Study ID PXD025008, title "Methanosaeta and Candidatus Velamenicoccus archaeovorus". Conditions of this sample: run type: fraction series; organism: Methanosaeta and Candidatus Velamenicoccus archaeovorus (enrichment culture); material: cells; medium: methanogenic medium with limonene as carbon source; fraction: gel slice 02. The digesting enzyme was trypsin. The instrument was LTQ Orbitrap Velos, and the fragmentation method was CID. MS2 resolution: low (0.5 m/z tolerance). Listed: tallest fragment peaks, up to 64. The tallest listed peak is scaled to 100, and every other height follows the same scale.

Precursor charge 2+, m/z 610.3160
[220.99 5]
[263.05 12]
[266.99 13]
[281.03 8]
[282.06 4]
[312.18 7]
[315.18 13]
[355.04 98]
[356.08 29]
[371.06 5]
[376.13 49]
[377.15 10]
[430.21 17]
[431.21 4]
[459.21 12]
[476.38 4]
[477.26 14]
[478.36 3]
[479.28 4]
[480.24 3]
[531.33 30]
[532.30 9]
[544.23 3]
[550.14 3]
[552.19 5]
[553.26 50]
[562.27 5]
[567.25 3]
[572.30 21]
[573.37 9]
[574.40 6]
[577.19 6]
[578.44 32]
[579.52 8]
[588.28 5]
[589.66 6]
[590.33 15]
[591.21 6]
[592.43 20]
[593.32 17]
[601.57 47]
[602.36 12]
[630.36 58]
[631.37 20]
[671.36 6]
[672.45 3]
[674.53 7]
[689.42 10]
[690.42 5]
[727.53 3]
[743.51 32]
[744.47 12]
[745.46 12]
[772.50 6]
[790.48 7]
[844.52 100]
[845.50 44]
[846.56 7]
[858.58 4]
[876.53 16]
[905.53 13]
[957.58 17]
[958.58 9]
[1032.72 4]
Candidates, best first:
  M(+15.99)DITIVTDPAK, probability 0.99
Theoretical neutral mass: 1218.6166 Da
Mass error: +0.7 ppm
Bond coverage: 7 of 10
Explained peaks: 263.05 (b2) | 315.18 (y3) | 376.13 (b3) | 377.15 (b3+i) | 430.21 (y4) | 431.21 (y4+i) | 459.21 (b4-H2O) | 477.26 (b4) | 478.36 (b4+i) | 479.28 (y9²⁺) | 531.33 (y5) | 532.30 (y5+i) | 562.27 (a5) | 572.30 (b5-H2O) | 573.37 (b5-H2O+i) | 590.33 (b5) | 591.21 (b5+i) | 601.57 (precursor-H2O²⁺) | 630.36 (y6) | 631.37 (y6+i) | 671.36 (b6-H2O) | 672.45 (b6-H2O+i) | 689.42 (b6) | 690.42 (b6+i) | 743.51 (y7) | 744.47 (y7+i) | 772.50 (b7-H2O) | 790.48 (b7) | 844.52 (y8) | 845.50 (y8+i) | 905.53 (b8) | 957.58 (y9) | 958.58 (y9+i)